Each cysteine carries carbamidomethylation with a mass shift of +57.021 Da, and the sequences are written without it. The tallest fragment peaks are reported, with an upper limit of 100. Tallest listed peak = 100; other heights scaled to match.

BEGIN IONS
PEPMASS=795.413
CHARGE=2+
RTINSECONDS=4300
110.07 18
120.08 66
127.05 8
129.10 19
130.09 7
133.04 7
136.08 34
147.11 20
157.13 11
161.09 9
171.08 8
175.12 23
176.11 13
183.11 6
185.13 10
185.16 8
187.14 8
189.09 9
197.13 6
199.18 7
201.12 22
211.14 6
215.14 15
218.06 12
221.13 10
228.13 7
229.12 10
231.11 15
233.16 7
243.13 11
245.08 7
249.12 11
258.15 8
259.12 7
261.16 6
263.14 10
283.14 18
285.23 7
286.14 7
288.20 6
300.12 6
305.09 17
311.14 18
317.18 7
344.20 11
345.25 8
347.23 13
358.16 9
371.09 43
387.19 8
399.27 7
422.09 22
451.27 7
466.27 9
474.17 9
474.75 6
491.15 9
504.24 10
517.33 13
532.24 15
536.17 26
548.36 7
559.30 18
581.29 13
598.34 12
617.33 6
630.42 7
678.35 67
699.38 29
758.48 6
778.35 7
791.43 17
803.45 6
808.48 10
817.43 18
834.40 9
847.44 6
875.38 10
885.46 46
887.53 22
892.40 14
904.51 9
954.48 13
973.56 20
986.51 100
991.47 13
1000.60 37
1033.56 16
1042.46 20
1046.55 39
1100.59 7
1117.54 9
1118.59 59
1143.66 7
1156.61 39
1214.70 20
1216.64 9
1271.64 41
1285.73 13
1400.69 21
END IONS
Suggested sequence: CGSADVLEQLGISLK
ID confidence: 0.90
Other candidates: none
Chemical formula: C67H116N18O24S; Calculated monoisotopic mass: 1588.8131 Da; Cleavages seen: 11 of 14; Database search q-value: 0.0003; Order not fixed by the main ion series: C1-G2, G11-I12, S13-L14
Peaks accounted for: y_1-H2O at 129.10; y_1-NH3 at 130.09; a_1 at 133.04; y_1 at 147.11; b_2 at 218.06; b_3 at 305.09; y_3 at 347.23; b_5 at 491.15; y_5 at 517.33; y_6 at 630.42; y_7 at 758.48; y_8 at 887.53; y_9 at 1000.60; y_11 at 1214.70; y_12 at 1285.73

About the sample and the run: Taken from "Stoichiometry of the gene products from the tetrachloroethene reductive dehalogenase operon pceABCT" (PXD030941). The proteins had been digested by trypsin. Spectra were acquired on Orbitrap Exploris 480.